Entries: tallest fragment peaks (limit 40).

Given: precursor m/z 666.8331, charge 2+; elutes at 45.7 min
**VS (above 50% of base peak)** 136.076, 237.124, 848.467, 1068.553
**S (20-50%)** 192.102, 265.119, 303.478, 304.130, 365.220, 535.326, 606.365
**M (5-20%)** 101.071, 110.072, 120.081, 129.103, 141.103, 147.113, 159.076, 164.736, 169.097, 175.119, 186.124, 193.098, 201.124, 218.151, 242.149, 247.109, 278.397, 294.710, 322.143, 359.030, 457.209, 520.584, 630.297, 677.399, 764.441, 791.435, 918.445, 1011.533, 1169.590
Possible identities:
  YTGYGNAAGLFAK | 0.99
Modified residues: none | Elemental formula: C62H89N15O18 | Error: +0.5 ppm | Intensity explained: 70% | Backbone bonds with an ion: 10 of 12 | Protein match: Chaperone Ric-8 (ric8a, Q9W358) | Observed mass: 1331.652 Da
Peak identities:
immonium F	120.081
y1-H2O	129.103
immonium Y	136.076
y1	147.113
internal-TG	159.076
y2-NH3	201.124
y2	218.151
a2	237.124
internal-AGL	242.149
b2-H2O	247.109
b2	265.119
b3-H2O	304.130
b3	322.143
y3	365.220
y5	535.326
y6	606.365
y7	677.399
y9	848.467
y10	1011.533
y11	1068.553
y12	1169.590

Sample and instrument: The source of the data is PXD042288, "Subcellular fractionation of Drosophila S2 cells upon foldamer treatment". The origin of the sample is Drosophila melanogaster. The sample: material: cultured cells; medium: Schneider's Drosophila medium; time: 48 h. enzyme=trypsin. Instrument = Q Exactive HF; fragmentation = HCD.